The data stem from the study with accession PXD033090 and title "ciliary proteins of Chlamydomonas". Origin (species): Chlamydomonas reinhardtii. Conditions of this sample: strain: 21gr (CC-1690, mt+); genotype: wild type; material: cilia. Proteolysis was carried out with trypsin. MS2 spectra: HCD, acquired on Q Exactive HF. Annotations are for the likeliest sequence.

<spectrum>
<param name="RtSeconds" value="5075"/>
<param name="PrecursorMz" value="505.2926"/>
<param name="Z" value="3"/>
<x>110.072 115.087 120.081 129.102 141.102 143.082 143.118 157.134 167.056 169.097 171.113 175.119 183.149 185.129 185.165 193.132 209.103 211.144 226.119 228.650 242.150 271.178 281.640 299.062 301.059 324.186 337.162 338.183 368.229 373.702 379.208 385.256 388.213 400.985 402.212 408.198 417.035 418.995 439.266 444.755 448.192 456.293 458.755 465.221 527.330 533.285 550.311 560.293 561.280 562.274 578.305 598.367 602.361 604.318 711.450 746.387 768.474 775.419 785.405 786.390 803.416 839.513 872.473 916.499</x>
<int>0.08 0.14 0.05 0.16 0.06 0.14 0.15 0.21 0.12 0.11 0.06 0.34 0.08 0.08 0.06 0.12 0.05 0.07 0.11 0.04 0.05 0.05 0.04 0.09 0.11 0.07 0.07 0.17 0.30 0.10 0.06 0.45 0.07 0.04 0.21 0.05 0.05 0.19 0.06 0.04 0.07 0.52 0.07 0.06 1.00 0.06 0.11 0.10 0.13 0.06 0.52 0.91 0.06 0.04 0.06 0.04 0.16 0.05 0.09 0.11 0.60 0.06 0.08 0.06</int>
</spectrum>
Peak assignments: y1 (175.119) | y3 (385.256) | y3++ (193.132) | y4 (456.293) | y4++ (228.650) | y5 (527.330) | y6 (598.367) | y7 (711.450) | y8 (768.474) | y9 (839.513) | b3 (337.162) | b4 (408.198) | b5 (465.221) | b6 (578.305) | b7++ (338.183) | b8++ (373.702) | b9 (803.416) | b9++ (402.212) | b10 (916.499) | b10++ (458.755) | y2-NH3 (271.178) | y3-NH3 (368.229) | y4-NH3 (439.266) | b5-NH3 (448.192) | b6-H2O (560.293) | b6-NH3 (561.280) | b9-H2O (785.405) | b9-NH3 (786.390) | a6 (550.311) | a9 (775.419) | AA-CO internal (115.087) | PA-CO internal (141.102) | AA internal (143.082) | GL-CO internal (143.118) | LA-CO internal (157.134) | PA internal (169.097) | GL internal (171.113) | LP-CO internal (183.149) | LA internal (185.129) | AH internal (209.103) | LP internal (211.144) | PAG internal (226.119) | AGL internal (242.150) | HAGL internal (379.208) | Imm-H (110.072)
Top hit: QAHAGLPAGLAAAPLR (99%)
Mods: none
Theoretical neutral mass: 1512.8525 Da
Intensity explained: 85%
Observed mass: 1512.856 Da
Order not shown by the fragments: Q1-H3, P14-L15